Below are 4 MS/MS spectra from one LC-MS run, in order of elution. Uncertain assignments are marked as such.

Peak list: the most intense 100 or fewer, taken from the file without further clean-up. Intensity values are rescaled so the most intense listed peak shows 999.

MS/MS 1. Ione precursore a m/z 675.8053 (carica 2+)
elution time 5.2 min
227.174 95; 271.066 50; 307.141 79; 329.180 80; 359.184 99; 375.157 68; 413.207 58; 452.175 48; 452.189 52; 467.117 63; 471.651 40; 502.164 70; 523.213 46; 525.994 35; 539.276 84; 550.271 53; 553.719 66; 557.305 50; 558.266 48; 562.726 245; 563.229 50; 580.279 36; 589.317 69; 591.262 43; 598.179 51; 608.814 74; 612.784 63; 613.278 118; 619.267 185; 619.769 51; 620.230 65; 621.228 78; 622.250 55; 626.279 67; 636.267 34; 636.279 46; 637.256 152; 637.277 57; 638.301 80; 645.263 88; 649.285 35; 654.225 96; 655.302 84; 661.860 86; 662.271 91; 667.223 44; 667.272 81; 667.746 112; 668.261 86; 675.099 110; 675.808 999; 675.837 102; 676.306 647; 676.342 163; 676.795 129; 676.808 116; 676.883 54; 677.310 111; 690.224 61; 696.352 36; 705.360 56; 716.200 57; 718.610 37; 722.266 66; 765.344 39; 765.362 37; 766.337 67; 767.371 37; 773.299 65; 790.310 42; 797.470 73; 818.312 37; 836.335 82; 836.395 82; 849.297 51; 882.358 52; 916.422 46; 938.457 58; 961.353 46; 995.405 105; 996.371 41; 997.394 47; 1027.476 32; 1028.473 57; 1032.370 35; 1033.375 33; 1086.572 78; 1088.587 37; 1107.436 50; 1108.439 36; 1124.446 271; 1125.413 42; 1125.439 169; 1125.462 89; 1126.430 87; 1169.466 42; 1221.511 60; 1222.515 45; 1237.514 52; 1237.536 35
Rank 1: LIEDDKNSQ[+0.9840]C[+57.0215]K - 65% or LIEDDKN[+0.9840]SQC[+57.0215]K - 20%
Too few site-determining ions to place the modification firmly.
Fragment matches for the first candidate: {"307.14": "y2", "523.21": "y4", "637.26": "y5", "765.36": "y6", "995.41": "y8", "1124.45": "y9", "562.73": "y9²⁺", "1237.54": "y10", "619.27": "y10²⁺", "227.17": "b2", "620.23": "y5-NH3", "1107.44": "y9-NH3", "553.72": "y9-H2O²⁺", "696.35": "b6-H2O", "675.81": "p²⁺", "563.23": "y9²⁺ 13C", "619.77": "y10²⁺ 13C", "676.31": "p²⁺ 13C", "676.81": "p²⁺ 13C2", "677.31": "p²⁺ 13C3", "1108.44": "y9-NH3 13C", "1125.44": "y9 13C"}

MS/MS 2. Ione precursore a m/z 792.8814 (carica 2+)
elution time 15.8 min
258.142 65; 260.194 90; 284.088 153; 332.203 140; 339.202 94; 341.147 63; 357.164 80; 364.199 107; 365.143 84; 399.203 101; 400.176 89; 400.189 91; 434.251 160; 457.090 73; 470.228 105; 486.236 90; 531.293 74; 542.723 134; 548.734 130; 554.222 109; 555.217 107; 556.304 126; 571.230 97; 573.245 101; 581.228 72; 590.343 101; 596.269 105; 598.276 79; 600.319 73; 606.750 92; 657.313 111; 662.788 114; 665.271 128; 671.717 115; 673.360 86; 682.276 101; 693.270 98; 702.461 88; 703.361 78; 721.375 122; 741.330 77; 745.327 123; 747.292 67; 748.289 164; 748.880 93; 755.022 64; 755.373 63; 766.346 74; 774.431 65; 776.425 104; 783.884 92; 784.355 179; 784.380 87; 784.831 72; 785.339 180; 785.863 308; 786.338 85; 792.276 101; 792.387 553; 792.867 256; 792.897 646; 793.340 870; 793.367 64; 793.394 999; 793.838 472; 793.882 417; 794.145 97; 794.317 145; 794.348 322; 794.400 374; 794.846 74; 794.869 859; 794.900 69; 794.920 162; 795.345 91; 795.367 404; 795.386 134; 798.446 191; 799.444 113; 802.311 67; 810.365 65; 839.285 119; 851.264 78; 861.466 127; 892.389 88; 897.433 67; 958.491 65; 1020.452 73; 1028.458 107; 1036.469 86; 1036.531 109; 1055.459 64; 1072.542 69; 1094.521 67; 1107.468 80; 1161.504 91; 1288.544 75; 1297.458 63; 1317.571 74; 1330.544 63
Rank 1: AQEAINN[-17.0265]SVGSPSSIK - 25% or AQEAIN[-17.0265]NSVGSPSSIK - 10% or something unlisted - 65%
Too few site-determining ions to place the modification firmly.
Fragment matches for the first candidate: {"260.19": "y2", "774.43": "y8", "861.47": "y9", "958.49": "y10", "1072.54": "y11", "400.19": "b4", "1036.47": "b11-H2O", "783.88": "p-H2O²⁺", "792.90": "p²⁺", "784.38": "p-H2O²⁺ 13C", "793.39": "p²⁺ 13C"}

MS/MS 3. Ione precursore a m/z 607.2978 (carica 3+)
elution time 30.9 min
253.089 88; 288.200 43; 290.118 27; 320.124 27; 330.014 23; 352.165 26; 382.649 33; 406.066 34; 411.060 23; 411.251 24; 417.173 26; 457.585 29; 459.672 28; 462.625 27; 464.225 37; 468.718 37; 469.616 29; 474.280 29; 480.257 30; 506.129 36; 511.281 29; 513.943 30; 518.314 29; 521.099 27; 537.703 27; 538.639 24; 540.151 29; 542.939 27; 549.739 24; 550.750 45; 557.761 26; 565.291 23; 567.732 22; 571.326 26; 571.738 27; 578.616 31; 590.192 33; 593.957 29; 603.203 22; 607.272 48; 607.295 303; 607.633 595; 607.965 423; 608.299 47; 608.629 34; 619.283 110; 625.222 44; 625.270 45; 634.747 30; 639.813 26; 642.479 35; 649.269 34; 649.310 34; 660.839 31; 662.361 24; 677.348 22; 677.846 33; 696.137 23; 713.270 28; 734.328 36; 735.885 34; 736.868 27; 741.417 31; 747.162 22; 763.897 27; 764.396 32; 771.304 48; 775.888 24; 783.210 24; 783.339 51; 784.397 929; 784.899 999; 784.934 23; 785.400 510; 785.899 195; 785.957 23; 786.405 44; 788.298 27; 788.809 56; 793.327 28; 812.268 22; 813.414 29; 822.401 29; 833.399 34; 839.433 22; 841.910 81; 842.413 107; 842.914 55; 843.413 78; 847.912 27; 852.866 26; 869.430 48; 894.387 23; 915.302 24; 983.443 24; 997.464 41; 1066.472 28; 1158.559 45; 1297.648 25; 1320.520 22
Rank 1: HDPGVRPEETMPWIR - 98%
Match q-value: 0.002
Fragment matches: {"288.20": "y2", "474.28": "y3", "571.33": "y4", "1158.56": "y9", "735.89": "y12²⁺", "784.40": "y13²⁺", "841.91": "y14²⁺", "253.09": "b2", "625.27": "b11²⁺", "1297.65": "y10-NH3", "649.31": "y10-NH3²⁺", "775.89": "y13-NH3²⁺", "833.40": "y14-NH3²⁺", "550.75": "b10-H2O²⁺", "607.30": "p³⁺", "607.63": "p³⁺ 13C", "607.97": "p³⁺ 13C2", "608.30": "p³⁺ 13C3", "784.90": "y13²⁺ 13C", "785.40": "y13²⁺ 13C2", "785.90": "y13²⁺ 13C3", "842.41": "y14²⁺ 13C", "842.91": "y14²⁺ 13C2", "843.41": "y14²⁺ 13C3"}

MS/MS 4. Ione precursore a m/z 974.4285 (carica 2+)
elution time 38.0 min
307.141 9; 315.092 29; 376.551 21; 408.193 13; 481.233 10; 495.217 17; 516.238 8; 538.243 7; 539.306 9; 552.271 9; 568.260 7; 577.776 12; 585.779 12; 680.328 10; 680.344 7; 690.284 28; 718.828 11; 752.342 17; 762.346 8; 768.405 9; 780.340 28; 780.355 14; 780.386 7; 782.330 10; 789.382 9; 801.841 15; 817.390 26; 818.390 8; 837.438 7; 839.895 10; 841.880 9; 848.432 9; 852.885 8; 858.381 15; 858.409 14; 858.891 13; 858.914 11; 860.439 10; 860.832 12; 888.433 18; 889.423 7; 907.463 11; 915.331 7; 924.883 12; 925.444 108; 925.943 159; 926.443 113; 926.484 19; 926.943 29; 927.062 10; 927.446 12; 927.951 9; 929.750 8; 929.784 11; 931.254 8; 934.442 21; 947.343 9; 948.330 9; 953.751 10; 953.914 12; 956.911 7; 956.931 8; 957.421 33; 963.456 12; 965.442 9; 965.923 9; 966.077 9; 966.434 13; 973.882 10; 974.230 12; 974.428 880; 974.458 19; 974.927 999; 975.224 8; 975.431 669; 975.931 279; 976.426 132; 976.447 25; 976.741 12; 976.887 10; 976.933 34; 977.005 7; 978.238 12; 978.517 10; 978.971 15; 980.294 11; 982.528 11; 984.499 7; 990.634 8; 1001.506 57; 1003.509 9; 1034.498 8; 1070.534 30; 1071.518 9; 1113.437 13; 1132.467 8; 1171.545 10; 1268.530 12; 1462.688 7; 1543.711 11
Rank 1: YALGFQHALS[+79.9663]PSTSTC[+57.0215]K - 98%
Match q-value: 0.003
Fragment matches: {"307.14": "y2", "408.19": "y3", "495.22": "y4", "780.36": "y7", "947.34": "y8", "1268.53": "y11", "552.27": "b5", "680.34": "b6", "817.39": "b7", "888.43": "b8", "1001.51": "b9", "762.35": "y7-H2O", "1113.44": "y10-H2O", "585.78": "y11-H3PO4²⁺", "690.28": "y12-NH3²⁺", "984.50": "b9-NH3", "1070.53": "b10-H3PO4", "718.83": "b13-NH3²⁺", "860.44": "a8", "925.44": "p-H3PO4²⁺", "965.44": "p-H2O²⁺", "965.92": "p-NH3²⁺", "974.43": "p²⁺", "818.39": "b7 13C", "925.94": "p-H3PO4²⁺ 13C", "926.44": "p-H3PO4²⁺ 13C2", "926.94": "p-H3PO4²⁺ 13C3", "974.93": "p²⁺ 13C", "975.43": "p²⁺ 13C2", "975.93": "p²⁺ 13C3"}

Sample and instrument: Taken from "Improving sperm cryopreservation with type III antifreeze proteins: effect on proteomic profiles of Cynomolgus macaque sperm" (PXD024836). Sample details: organism: Macaca fascicularis; material: sperm. Digested with trypsin. Instrument | timsTOF Pro.